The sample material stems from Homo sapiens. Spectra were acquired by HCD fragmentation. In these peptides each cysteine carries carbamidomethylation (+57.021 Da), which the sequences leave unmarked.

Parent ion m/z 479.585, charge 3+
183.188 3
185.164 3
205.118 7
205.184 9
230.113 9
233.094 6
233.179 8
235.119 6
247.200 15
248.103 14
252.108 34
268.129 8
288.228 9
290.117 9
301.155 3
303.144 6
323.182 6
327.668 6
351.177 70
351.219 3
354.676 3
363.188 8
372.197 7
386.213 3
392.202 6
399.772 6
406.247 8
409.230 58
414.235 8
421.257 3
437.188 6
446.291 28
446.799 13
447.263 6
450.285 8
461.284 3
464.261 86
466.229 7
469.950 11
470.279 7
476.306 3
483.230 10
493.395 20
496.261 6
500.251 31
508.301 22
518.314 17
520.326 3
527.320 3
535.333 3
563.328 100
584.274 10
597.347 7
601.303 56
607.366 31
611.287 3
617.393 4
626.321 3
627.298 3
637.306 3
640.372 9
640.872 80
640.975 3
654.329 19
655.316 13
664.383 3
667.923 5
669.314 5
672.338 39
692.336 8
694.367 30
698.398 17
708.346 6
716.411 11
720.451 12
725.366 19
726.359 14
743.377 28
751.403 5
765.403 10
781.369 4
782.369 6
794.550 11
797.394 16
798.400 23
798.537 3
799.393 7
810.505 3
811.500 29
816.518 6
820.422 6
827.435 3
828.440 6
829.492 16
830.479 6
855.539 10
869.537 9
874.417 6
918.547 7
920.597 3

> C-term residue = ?
Asparagine, N.

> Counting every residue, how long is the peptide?
Residues: 13.

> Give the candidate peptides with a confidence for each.
(carb)-AHVIVMAATNRPN, 99%

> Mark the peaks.
230.113 y2, 386.213 y3, 500.251 y4, 601.303 y5, 301.155 y5²⁺, 672.338 y6, 743.377 y7, 874.417 y8, 252.108 b2, 351.177 b3, 464.261 b4, 563.328 b5, 694.367 b6, 765.403 b7, 483.230 y4-NH3, 584.274 y5-NH3, 654.329 y6-H2O, 655.316 y6-NH3, 327.668 y6-H2O²⁺, 725.366 y7-H2O, 363.188 y7-H2O²⁺, 323.182 a3, 535.333 a5, 372.197 int. TNR

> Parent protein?
Transitional endoplasmic reticulum ATPase (VCP, P55072), residues 339 to 351.

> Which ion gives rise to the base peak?
At m/z 563.328: b5, corresponding to the first 5 residues (AHVIV), charge 1+.

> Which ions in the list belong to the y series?
y2, y3, y4, y5, y6, y7 and y8.

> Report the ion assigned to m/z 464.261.
mz=464.261; ion=b4; description=the first 4 residues (AHVI), charge 1+